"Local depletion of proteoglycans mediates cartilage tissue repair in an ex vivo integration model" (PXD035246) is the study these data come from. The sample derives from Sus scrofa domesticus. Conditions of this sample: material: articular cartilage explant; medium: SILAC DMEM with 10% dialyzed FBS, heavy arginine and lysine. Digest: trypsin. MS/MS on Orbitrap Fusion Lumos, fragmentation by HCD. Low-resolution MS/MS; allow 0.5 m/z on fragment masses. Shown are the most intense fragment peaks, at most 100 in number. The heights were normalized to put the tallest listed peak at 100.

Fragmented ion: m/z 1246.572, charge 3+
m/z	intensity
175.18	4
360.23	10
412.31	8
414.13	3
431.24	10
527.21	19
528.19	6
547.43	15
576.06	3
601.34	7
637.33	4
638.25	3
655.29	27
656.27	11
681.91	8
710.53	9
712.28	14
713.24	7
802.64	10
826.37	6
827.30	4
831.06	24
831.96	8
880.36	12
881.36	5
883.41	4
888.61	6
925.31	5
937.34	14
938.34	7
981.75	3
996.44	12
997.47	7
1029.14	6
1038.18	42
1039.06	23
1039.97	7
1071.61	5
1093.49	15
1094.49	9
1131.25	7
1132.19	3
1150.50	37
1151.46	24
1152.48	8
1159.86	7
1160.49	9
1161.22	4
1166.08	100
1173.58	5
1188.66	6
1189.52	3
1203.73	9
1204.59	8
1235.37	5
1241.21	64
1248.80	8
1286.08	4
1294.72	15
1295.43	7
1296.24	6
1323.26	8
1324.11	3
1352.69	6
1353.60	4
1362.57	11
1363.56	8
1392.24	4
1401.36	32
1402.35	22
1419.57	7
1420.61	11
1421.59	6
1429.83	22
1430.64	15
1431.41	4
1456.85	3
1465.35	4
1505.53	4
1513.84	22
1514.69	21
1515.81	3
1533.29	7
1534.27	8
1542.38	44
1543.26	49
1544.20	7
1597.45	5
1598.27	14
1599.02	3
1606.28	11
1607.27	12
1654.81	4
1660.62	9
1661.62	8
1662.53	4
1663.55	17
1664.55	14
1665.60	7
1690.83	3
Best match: AGDP[Oxidation]GLQGPAGP[Oxidation]P[Oxidation]GEKGEP[Oxidation]GEDGPSGPDGPP[Oxidation]GPQGLAGQR
Conf.: likely, 70%
Other contenders: n/a
Identified fragments: 1542.38 (y33(2+)), 1038.18 (y22(2+)), 1150.50 (y12), 1401.36 (y29(2+)), 655.29 (b7), 831.06 (y18(2+)), 1151.46 (y12 M+1), 1513.84 (y32(2+)), 1429.83 (y30(2+)), 527.21 (b6), 1663.55 (b18), 547.43 (y11(2+)), 1093.49 (y11), 1294.72 (b28(2+)), 937.34 (b11), 1664.55 (b18 M+1), 712.28 (b8), 996.44 (y10), 880.36 (b10), 1362.57 (y14), 1420.61 (y30-18(2+)), 1606.28 (y34(2+)), 656.27 (b7 M+1), 360.23 (y3), 431.24 (y4), 802.64 (y17(2+)), 1094.49 (y11 M+1), 1160.49 (b25(2+)), 710.53 (y15(2+)), 1660.62 (y18), 681.91 (y14(2+)), 1363.56 (y14 M+1), 1661.62 (y18 M+1), 601.34 (y6), 938.34 (b11 M+1), 713.24 (b8 M+1), 997.47 (y10 M+1), 826.37 (y8), 528.19 (b6 M+1), 1188.66 (b26(2+)), 881.36 (b10 M+1), 175.18 (y1), 883.41 (y9), 827.30 (y8 M+1)